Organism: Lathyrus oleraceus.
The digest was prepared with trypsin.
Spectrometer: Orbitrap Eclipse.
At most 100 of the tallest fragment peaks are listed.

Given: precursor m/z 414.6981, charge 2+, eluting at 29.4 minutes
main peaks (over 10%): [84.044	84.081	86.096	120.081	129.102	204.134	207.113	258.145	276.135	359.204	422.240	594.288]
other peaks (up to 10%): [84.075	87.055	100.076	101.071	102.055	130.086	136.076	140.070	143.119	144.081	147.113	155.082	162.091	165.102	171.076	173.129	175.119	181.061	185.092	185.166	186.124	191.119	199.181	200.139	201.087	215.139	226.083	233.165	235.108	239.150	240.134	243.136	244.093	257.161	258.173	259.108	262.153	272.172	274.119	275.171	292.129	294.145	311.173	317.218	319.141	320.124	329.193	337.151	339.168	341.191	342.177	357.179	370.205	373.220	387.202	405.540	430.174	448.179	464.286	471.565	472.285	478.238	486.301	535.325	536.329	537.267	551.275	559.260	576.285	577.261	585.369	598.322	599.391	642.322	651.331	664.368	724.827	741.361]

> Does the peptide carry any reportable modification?
No modifications to list.

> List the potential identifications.
1) SFGDFQK 99%

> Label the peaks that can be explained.
147.113 y1 +K | 275.171 y2 +Q | 422.240 y3 +F | 537.267 y4 +D | 594.288 y5 +G | 741.361 y6 +F | 235.108 b2 +SF | 292.129 b3 +G | 129.102 y1-H2O | 130.086 y1-NH3 | 257.161 y2-H2O | 258.145 y2-NH3 | 577.261 y5-NH3 | 274.119 b3-H2O | 207.113 a2 | 276.135 int FQ | 320.124 int FGD | 448.179 int GDFQ | 84.044 Imm-Q-NH3 | 84.081 Imm-K-NH3 | 101.071 Imm-Q | 120.081 Imm-F

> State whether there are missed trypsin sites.
None were missed.

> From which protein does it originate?
transketolase (KIW84_066448, A0A9D4WI64, Pisum sativum), residues 463 to 469.

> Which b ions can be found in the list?
b2 and b3.

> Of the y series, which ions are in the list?
y1, y2, y3, y4, y5 and y6.